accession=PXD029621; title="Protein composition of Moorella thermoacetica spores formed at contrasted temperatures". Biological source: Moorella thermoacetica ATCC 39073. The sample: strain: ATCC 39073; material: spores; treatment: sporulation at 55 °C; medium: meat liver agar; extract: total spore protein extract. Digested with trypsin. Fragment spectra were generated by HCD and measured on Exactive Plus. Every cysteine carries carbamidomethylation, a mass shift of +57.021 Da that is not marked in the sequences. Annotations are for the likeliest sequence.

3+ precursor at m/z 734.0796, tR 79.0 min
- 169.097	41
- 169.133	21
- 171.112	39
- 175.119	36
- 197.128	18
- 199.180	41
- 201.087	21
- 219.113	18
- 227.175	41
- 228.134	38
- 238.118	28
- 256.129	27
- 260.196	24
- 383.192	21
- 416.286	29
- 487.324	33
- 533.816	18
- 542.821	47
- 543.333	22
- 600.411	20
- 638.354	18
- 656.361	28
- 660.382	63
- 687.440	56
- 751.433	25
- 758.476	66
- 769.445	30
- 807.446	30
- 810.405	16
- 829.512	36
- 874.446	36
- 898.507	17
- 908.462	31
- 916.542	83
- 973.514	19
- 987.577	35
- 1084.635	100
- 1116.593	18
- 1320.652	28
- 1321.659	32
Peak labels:
ion	m/z
y(2) +LK	260.196
y(4) +GV	416.286
y(5) +A	487.324
y(6) +L	600.411
y(7) +S	687.440
y(8) +A	758.476
y(9) +A	829.512
y(10) +S	916.542
y(11) +A	987.577
y(12) +P	1084.635
y(12)++	542.821
b(2) +LL	227.175
b(7)	656.361
b(8) +I	769.445
b(11) +FAE	1116.593
y(12)-H2O++	533.816
b(7)-H2O	638.354
b(8)-H2O	751.433
b(9)-H2O	898.507
a(2)	199.180
internal PA	169.097
internal GI	171.112
internal AE	201.087
internal FA	219.113
internal AGV	228.134
internal PAS-H2O	238.118
internal PAS	256.129
Putative peptide: LLATAEGIFAEPASAASLAGVLK (low, 50%); else LLATAEGIFAEPASAASLAGVIK (low, 50%)